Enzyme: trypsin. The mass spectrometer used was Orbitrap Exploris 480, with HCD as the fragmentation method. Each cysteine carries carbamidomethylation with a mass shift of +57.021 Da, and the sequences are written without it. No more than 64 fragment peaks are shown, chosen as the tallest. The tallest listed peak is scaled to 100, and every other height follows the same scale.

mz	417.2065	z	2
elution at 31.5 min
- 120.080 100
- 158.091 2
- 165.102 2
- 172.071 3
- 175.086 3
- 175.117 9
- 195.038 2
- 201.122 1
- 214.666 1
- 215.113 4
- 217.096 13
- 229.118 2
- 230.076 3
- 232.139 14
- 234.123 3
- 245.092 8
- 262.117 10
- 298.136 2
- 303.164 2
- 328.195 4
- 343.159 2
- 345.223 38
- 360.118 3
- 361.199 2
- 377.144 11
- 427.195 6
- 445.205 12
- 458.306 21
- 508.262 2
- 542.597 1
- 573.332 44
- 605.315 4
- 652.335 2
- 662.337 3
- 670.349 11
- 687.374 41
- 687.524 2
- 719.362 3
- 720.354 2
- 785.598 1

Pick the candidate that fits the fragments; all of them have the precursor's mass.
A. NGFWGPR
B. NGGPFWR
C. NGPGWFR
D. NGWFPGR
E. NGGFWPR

Option B, NGGPFWR.

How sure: secure, 99%
Peak labels: 120.080 imm. F | 158.091 y1-17 | 172.071 b2 | 175.117 y1 | 303.164 y4^2+ | 361.199 y2 | 508.262 y3 | 605.315 y4 | 662.337 y5 | 719.362 y6